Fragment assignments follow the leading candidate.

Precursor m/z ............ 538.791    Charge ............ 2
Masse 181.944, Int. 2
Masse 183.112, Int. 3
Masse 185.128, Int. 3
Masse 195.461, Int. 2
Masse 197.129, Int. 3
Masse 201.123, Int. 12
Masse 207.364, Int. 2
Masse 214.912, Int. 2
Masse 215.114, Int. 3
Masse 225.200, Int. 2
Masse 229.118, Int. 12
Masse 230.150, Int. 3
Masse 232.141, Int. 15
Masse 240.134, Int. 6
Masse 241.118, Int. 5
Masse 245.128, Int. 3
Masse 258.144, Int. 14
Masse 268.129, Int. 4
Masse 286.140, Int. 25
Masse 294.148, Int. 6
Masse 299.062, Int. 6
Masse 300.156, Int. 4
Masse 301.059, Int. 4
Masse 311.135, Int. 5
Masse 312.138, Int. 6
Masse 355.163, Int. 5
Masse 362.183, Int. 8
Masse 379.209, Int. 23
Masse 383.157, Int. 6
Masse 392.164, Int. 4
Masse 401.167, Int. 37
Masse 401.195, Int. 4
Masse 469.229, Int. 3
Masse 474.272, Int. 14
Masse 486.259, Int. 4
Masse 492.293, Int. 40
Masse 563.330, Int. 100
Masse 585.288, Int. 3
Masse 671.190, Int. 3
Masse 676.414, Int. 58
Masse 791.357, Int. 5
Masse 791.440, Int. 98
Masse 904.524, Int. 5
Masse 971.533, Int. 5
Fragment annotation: y2 (232.141), y3 (379.209), y4 (492.293), y5 (563.330), y6 (676.414), y7 (791.440), y8 (904.524), b3 (286.140), b4 (401.167), b6 (585.288), y2-NH3 (215.114), y3-NH3 (362.183), b3-H2O (268.129), b4-H2O (383.157), a3 (258.144), int IA (185.128), int LD-CO (201.123), int LD (229.118), int DIA (300.156)
Call: DGLDIALFGR (prob. 0.99)
Modifications: none; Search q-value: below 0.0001; Source protein: CRISPR-associated protein, CT1975 family (CT1975, Q8KB23); Species: Chlorobaculum tepidum; Measured neutral mass: 1075.567 Da; Residues the ladder does not order: D1-G2, G9-R10

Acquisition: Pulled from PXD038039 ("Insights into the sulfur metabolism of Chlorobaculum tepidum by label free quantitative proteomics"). Organism: Chlorobaculum tepidum TLS. Protein digestion was performed with trypsin. Tandem mass spectra were obtained by HCD.